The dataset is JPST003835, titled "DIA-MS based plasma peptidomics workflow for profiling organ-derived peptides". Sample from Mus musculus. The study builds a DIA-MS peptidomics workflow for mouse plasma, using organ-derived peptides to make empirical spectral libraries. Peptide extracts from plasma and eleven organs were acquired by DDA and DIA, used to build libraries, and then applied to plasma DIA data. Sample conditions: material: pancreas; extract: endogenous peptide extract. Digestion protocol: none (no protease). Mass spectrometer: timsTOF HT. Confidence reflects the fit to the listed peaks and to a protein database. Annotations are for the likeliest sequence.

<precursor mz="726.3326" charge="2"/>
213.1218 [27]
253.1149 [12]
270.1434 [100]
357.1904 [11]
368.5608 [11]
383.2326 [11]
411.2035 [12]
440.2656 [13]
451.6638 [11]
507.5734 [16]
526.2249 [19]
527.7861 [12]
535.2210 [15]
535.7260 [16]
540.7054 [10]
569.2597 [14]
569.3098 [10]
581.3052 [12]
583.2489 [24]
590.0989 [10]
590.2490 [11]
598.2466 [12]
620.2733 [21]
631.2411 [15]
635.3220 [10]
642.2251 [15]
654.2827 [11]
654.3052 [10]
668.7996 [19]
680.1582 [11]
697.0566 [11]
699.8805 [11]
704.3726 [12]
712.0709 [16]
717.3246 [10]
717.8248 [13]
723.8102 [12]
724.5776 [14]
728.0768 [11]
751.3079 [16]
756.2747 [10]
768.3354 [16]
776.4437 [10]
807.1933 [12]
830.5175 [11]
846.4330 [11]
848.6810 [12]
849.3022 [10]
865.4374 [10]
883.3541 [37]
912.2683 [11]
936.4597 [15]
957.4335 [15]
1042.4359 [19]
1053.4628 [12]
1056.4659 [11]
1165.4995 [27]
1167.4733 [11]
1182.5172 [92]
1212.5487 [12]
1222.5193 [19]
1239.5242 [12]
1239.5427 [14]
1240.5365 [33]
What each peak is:
m/z 213.1218: y2+
m/z 270.1434: y3+
m/z 383.2326: y4+
m/z 569.3098: y5+
m/z 411.2035: b4+
m/z 526.2249: b5+
m/z 654.2827: b6+
m/z 768.3354: b7+
m/z 883.3541: b8+
m/z 535.2210: b9++
m/z 1182.5172: b10+
m/z 1239.5427: b11+
m/z 620.2733: b11++
m/z 668.7996: b12++
m/z 751.3079: b7-NH3+
m/z 1165.4995: b10-NH3+
m/z 583.2489: b10-NH3++
m/z 1222.5193: b11-NH3+
m/z 717.3246: precursor-H2O++
m/z 717.8248: precursor-NH3++
m/z 357.1904: internal WIG
m/z 535.7260: b9++ M+1
Putative peptide: (-17.03)-QNGKDQNDWIGPP
Posterior probability: 99%
Next best: -
Calculated monoisotopic mass: 1450.6477 Da; Bonds covered: 9 of 12